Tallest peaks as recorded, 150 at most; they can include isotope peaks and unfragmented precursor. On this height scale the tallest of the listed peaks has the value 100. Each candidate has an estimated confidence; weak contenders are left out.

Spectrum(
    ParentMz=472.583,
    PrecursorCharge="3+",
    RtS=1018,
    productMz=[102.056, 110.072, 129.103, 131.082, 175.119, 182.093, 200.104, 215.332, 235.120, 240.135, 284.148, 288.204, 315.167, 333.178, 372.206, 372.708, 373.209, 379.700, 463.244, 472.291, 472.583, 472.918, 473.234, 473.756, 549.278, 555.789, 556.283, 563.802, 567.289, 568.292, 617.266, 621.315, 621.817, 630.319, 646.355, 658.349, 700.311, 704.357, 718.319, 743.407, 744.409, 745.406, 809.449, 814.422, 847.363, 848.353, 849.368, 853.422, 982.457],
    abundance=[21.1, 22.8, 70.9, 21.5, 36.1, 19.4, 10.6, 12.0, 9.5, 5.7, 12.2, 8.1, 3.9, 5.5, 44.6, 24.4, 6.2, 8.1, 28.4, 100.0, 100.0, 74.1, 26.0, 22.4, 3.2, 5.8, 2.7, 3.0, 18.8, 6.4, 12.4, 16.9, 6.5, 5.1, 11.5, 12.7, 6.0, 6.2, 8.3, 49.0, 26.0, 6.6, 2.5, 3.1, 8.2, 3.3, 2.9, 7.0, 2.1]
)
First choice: RSQTERPVTADR [fairly high, 90%]
Molecular formula: C56H98N22O21; Calculated monoisotopic mass: 1414.7277 Da; Matched intensity: 34%; Bonds covered: 4 of 11; Precursor neutral mass: 1414.727 Da; Order taken from the database: S2-R6, P7-A10
Fragment matches:
102.056 → imm E
175.119 → y1
379.700 → b6^2
463.244 → y8-H2O^2
472.583 → p^3
472.918 → p^3 M+1
563.802 → b10^2
621.315 → b11^2
621.817 → b11^2 M+1
630.319 → y11^2
658.349 → y6

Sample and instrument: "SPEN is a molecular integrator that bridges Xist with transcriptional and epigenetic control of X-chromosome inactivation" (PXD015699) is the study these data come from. Sampled organism(s): Mus musculus. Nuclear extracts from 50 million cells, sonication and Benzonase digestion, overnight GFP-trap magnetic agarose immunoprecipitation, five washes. Conditions of this sample: material: nuclear extract; extract: GFP-trap immunoprecipitate. Enzymatic digestion was performed using trypsin. Instrument = Q Exactive HF-X; fragmentation = HCD.